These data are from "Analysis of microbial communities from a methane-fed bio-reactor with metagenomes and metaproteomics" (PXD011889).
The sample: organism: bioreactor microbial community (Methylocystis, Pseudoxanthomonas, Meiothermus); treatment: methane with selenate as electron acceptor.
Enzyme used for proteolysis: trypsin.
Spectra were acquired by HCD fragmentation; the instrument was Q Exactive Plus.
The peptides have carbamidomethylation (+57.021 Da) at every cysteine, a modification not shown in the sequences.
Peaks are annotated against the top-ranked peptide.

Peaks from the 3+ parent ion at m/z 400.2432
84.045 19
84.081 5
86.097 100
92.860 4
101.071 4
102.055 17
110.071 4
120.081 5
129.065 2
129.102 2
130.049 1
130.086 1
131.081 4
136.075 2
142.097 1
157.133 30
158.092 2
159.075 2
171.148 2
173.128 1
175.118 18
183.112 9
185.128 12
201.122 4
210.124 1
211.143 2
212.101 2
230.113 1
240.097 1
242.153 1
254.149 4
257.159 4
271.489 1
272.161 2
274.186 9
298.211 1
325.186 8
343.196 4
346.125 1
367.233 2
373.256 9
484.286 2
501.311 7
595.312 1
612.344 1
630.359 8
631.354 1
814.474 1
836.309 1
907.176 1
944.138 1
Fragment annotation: 175.118: y(1)+ +R; 274.186: y(2)+ +V; 373.256: y(3)+ +V; 501.311: y(4)+ +Q; 630.359: y(5)+ +E; 814.474: y(7)+ +AI; 185.128: b(2)+ +AL; 298.211: b(3)+ +L; 158.092: y(1)-NH3+; 257.159: y(2)-NH3+; 484.286: y(4)-NH3+; 612.344: y(5)-H2O+; 367.233: b(4)-H2O+; 157.133: a(2)+; 131.081: SA-CO internal; 159.075: SA internal; 173.128: LS-CO internal; 183.112: LS-H2O internal; 201.122: LS internal; 254.149: LSA-H2O internal; 272.161: LSA internal; 84.045: Imm-E-H2O; 86.097: Imm-L/I; 101.071: Imm-Q; 102.055: Imm-E
Interpretation: ALLSAIEQVVR, probability 99%
Modified residues: none
Chemical formula: C53H95N15O16
Error: -0.3 ppm
Intensity explained: 82%
Backbone bonds with an ion: 8 of 10
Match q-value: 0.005
Order not fixed by the main ion series: A1-L2, A5-I6